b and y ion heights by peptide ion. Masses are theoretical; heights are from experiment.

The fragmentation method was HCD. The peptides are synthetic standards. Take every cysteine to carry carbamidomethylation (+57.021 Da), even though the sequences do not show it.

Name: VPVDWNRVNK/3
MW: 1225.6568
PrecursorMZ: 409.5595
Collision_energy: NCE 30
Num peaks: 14
147.113 28 y(1)
197.128 47 b(2)
261.156 17 y(2)
360.224 3 y(3)
408.727 49 y(6)^2+
434.227 4 b(7)^2+
466.241 96 y(7)^2+
515.775 100 y(8)^2+
564.301 75 y(9)^2+
630.368 28 y(5)
816.448 47 y(6)
867.447 6 b(7)
931.474 97 y(7)
1030.543 29 y(8)

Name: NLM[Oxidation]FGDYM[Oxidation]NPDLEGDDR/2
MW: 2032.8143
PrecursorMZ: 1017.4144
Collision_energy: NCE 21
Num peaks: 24
228.134 13 b(2)
290.146 12 y(2)
375.170 42 b(3)
462.194 58 y(4)
522.238 16 b(4)
591.237 29 y(5)
694.286 9 b(6)
704.321 13 y(6)
830.333 18 y(14)^2+
857.350 12 b(7)
903.851 100 y(15)^2+
916.401 86 y(8)
960.393 13 y(16)^2+
1004.385 17 b(8)
1030.444 43 y(9)
1118.428 32 b(9)
1177.479 29 y(10)
1340.542 36 y(11)
1443.592 12 b(12)
1455.569 18 y(12)
1512.591 57 y(13)
1572.635 25 b(13)
1659.659 42 y(14)
1806.695 16 y(15)

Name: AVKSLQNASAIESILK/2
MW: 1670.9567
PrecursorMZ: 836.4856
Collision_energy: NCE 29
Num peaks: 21
147.113 23 y(1)
171.113 8 b(2)
260.197 31 y(2)
299.208 8 b(3)
386.240 23 b(4)
460.313 31 y(4)
499.324 15 b(5)
589.356 15 y(5)
627.382 15 b(6)
751.433 100 y(14)^2+
773.477 8 y(7)
860.509 23 y(8)
931.546 23 y(9)
970.532 8 b(10)
1045.589 46 y(10)
1173.647 38 y(11)
1212.658 8 b(12)
1286.731 31 y(12)
1373.763 69 y(13)
1412.774 8 b(14)
1501.858 8 y(14)